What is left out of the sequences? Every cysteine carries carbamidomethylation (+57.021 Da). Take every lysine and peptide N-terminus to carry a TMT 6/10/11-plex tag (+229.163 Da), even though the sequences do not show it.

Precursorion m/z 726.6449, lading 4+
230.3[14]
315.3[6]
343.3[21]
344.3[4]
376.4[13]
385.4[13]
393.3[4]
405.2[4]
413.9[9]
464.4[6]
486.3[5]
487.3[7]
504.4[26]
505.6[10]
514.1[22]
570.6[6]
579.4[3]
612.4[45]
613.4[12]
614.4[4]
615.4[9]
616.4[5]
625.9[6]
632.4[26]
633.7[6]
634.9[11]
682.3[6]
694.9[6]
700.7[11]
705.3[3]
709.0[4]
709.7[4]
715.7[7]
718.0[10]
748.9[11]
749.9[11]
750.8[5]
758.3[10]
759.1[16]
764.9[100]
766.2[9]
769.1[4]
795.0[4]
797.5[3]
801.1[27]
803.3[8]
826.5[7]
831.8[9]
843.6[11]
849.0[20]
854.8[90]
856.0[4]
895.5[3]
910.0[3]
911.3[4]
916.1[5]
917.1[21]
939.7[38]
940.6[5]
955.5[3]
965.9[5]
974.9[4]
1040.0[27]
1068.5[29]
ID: IPGN(+0.98)GKLEMVYTDAEGHQQK
Probability correct: 90%
Modifications: deamidation on N4 | Molecular formula: C119[13C]12H210N29[15N]3O39S | Theoretical neutral mass: 2902.5467 Da | Precursor mass error: +1.3 ppm | Matched intensity: 72% | Bond coverage: 13 of 19 | Protein match: Isocitrate dehydrogenase [NADP] (PAPYR_1538, A0ABQ8USP9) | Residues: 148-167 | Order not fixed by the main ion series: P2-G3, G5-L7, V10-Y11, T12-A14
Annotation:
230.3[14] = unassigned
315.3[6] = a1
343.3[21] = b1
344.3[4] = unassigned
376.4[13] = y1
385.4[13] = y4(2+)
393.3[4] = unassigned
405.2[4] = unassigned
413.9[9] = y5(2+)
464.4[6] = unassigned
486.3[5] = unassigned
487.3[7] = y2-17
504.4[26] = y2
505.6[10] = y2+i
514.1[22] = b6(2+) or y7(2+)
570.6[6] = b7(2+)
579.4[3] = unassigned
612.4[45] = b4
613.4[12] = b4+i
614.4[4] = unassigned
615.4[9] = y3-17
616.4[5] = y3-17+i
625.9[6] = unassigned
632.4[26] = y3
633.7[6] = unassigned
634.9[11] = b8(2+)
682.3[6] = unassigned
694.9[6] = unassigned
700.7[11] = b9(2+)
705.3[3] = unassigned
709.0[4] = unassigned
709.7[4] = unassigned
715.7[7] = unassigned
718.0[10] = unassigned
748.9[11] = unassigned
749.9[11] = unassigned
750.8[5] = unassigned
758.3[10] = b17(3+)
759.1[16] = unassigned
764.9[100] = y16(3+)
766.2[9] = unassigned
769.1[4] = unassigned
795.0[4] = unassigned
797.5[3] = unassigned
801.1[27] = b18(3+)
803.3[8] = y17(3+)
826.5[7] = y5
831.8[9] = b11(2+)
843.6[11] = b19(3+)
849.0[20] = unassigned
854.8[90] = y19(3+)
856.0[4] = unassigned
895.5[3] = unassigned
910.0[3] = unassigned
911.3[4] = unassigned
916.1[5] = unassigned
917.1[21] = unassigned
939.7[38] = b13(2+) or y14(2+)
940.6[5] = unassigned
955.5[3] = y6
965.9[5] = unassigned
974.9[4] = unassigned
1040.0[27] = b15(2+)
1068.5[29] = b16(2+)

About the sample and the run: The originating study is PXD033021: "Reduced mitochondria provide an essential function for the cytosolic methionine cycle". The sample under study is from Paratrimastix pyriformis. Sample conditions: material: cells; tmt channels: differential centrifugation subcellular fractions (LOPIT). Protease: trypsin. Acquired on Orbitrap Fusion with CID. Low-resolution MS/MS; allow 0.5 m/z on fragment masses.